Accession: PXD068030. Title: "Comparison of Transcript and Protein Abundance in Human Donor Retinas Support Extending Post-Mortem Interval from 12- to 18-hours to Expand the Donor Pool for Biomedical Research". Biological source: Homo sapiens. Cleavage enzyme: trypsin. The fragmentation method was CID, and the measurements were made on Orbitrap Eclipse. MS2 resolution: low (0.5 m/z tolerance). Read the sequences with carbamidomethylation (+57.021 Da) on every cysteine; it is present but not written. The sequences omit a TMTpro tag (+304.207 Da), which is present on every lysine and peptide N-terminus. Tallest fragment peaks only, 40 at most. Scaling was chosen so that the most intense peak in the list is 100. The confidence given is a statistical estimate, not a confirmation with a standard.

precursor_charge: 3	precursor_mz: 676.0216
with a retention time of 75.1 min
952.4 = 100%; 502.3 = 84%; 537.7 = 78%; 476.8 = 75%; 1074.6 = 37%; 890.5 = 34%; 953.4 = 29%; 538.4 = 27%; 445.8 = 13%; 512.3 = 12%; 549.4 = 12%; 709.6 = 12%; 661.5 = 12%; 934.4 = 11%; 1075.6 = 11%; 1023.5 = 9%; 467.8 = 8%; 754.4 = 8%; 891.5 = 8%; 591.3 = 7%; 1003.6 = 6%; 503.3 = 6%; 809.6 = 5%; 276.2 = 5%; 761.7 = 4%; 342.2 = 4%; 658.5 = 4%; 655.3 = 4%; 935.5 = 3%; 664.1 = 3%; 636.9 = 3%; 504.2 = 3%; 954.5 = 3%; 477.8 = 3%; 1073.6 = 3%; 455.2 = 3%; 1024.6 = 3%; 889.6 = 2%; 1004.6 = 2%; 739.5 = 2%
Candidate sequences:
- MIPDELAPTYSLDTR (confidence 0.99)
Formula: C83[13C]7H145N19[15N]2O29S
Calculated mass: 2025.0413 Da
Precursor error: +0.8 ppm
Intensity explained: 87%
Bond coverage: 7 of 14
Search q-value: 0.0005
From protein: Echinoderm microtubule-associated protein-like 2 (EML2, O95834)
Measured neutral mass: 2025.043 Da
Specificity: one end was not made by the enzyme
Stretches of unproven order: M1-I2, P3-E5, P8-T9, S11-D13, T14-R15
Peak identities: y2 276.2 | y5 591.3 | y6 754.4 | y8 952.4 | y8++ 476.8 | y9 1023.5 | y9++ 512.3 | y13++ 739.5 | b2 549.4 | b5 890.5 | b5++ 445.8 | b6 1003.6 | b6++ 502.3 | b7 1074.6 | b7++ 537.7 | b9++ 636.9 | y8-H2O 934.4 | y8-H2O++ 467.8 | b10-H2O++ 709.6 | b12-H2O++ 809.6 | b5 13C 891.5 | y8 13C 953.4 | b6 13C 1004.6 | y9 13C 1024.6 | b7 13C 1075.6